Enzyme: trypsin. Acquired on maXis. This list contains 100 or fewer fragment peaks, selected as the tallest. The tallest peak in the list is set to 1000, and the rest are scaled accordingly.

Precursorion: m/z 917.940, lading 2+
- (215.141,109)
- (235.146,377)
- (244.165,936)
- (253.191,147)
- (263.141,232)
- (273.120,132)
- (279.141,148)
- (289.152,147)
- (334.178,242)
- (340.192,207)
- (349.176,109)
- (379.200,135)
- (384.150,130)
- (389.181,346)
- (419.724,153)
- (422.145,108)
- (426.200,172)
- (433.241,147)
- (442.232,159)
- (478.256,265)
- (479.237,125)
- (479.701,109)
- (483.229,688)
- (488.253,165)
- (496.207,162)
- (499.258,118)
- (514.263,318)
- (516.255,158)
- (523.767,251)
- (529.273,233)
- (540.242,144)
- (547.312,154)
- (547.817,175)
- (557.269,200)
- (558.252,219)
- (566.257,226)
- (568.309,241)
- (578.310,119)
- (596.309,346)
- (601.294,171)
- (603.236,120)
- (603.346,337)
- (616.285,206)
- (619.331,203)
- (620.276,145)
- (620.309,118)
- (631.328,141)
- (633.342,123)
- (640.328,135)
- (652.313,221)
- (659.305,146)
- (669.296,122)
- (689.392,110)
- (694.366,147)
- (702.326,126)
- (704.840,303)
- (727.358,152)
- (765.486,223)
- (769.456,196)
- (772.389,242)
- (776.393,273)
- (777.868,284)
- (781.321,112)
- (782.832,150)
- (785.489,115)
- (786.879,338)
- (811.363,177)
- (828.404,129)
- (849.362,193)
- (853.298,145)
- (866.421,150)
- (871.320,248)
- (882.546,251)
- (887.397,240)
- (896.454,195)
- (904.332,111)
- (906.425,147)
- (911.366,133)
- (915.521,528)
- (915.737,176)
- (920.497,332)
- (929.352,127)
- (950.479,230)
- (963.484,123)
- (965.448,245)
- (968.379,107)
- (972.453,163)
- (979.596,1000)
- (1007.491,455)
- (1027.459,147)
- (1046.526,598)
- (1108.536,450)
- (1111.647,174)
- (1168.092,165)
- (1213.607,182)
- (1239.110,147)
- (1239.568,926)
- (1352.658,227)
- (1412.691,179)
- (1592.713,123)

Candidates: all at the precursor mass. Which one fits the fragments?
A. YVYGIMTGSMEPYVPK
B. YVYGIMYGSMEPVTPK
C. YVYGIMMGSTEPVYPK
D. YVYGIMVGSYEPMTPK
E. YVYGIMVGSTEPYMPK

YVYGIMTGSMEPYVPK, listed as A. The number of matched b and y ions is 15 for A, 10 for B, 11 for C, 10 for D and 10 for E.

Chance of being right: 0.99
Peak assignments: a2 235.146; y2 244.165; b2 263.141; internal YGI 334.178; b3 426.200; b4 483.229; b5 596.309; y5 603.346; b6 727.358; y14-18^2 777.868; y14^2 786.879; b7 828.404; y8 950.479; b9 972.453; y9 1007.491; y10 1108.536; y11 1239.568; y12 1352.658